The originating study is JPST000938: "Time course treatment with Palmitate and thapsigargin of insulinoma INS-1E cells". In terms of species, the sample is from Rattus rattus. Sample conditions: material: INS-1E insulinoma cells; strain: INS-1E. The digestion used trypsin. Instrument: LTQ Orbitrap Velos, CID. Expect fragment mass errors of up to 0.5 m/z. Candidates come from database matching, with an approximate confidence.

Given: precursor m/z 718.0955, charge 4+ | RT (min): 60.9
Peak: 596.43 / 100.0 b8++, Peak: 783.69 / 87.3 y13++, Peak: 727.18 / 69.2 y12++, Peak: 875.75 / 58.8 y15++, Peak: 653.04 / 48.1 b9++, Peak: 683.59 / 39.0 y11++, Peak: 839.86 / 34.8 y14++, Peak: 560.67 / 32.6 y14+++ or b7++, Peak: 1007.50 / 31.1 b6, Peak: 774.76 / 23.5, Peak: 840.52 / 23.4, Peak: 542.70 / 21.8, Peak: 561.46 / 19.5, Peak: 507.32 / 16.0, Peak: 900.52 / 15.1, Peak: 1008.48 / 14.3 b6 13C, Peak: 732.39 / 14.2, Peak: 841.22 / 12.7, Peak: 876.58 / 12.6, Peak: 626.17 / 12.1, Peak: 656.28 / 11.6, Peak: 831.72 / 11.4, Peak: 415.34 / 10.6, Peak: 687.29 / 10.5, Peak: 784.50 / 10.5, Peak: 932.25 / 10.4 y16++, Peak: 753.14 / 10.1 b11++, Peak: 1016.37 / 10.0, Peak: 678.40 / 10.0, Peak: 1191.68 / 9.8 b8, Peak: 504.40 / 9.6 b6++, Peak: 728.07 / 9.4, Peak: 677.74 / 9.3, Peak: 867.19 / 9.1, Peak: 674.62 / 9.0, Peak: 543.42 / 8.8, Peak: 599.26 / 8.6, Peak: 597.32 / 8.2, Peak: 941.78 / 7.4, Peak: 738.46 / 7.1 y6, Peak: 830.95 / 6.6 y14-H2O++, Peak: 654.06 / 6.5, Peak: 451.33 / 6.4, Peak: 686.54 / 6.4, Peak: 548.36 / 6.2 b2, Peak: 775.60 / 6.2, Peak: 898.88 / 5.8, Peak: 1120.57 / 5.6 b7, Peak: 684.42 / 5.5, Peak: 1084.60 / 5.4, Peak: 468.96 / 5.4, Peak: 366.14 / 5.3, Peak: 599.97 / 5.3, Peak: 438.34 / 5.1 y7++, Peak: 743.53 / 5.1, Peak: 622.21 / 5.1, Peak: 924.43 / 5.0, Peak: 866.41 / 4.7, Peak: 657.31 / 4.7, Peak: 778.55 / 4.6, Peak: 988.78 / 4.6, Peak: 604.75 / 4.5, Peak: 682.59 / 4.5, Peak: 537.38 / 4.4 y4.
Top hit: [iTRAQ8plex]-NEC[Carbamidomethyl]DP[Oxidation]ALALLSDYVLHNSNTM[Oxidation]R
Confidence: 70%